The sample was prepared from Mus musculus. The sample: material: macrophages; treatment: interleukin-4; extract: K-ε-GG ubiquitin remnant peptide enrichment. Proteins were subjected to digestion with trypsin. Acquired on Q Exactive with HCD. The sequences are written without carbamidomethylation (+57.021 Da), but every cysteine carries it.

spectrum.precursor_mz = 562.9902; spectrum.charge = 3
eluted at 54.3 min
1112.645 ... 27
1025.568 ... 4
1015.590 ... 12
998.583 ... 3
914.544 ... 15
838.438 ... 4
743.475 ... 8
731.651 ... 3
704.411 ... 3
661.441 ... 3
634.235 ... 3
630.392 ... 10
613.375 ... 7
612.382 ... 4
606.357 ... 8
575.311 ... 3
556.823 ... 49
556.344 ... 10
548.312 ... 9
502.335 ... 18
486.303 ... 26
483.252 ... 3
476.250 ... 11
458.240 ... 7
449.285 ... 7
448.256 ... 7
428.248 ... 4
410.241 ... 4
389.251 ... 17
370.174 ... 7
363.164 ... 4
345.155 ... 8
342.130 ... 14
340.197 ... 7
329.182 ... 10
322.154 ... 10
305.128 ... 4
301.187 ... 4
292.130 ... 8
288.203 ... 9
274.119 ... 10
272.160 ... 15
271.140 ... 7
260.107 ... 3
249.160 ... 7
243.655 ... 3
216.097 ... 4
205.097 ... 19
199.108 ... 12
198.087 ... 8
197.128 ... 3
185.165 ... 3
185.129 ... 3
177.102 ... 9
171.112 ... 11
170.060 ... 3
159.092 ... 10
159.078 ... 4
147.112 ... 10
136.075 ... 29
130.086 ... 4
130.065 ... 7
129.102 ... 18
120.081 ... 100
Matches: {"FGSALVPTGNLQLK(+114.04)K": 0.99}
Formula: C76H127N21O22 | Monoisotopic mass: 1685.9465 Da | Mass error: +1.4 ppm | Cleavages seen: 12 of 14 | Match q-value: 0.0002 | Residues whose order the peaks leave open: F1-G2, G9-N10
What each peak is: immonium F 120.08, y(1)-H2O 129.10, y(1)-NH3 130.09, y(1) 147.11, int. SA 159.08, int. PT-CO 171.11, a(2) 177.10, int. AL 185.13, int. VP 197.13, int. GSA-H2O 198.09, int. PT 199.11, b(2) 205.10, int. GSA 216.10, int. SAL 272.16, b(3)-H2O 274.12, b(3) 292.13, int. GSAL 329.18, b(4)-H2O 345.16, b(4) 363.16, int. PTGN 370.17, y(2) 389.25, a(5) 448.26, b(5)-H2O 458.24, b(5) 476.25, int. PTGNL 483.25, y(3) 502.34, y(9)-NH3^2 548.31, y(9)^2 556.82, b(6) 575.31, y(10)^2 606.36, y(4)-H2O 612.38, y(4) 630.39, y(5) 743.48, y(7) 914.54, y(8) 1015.59, y(9) 1112.65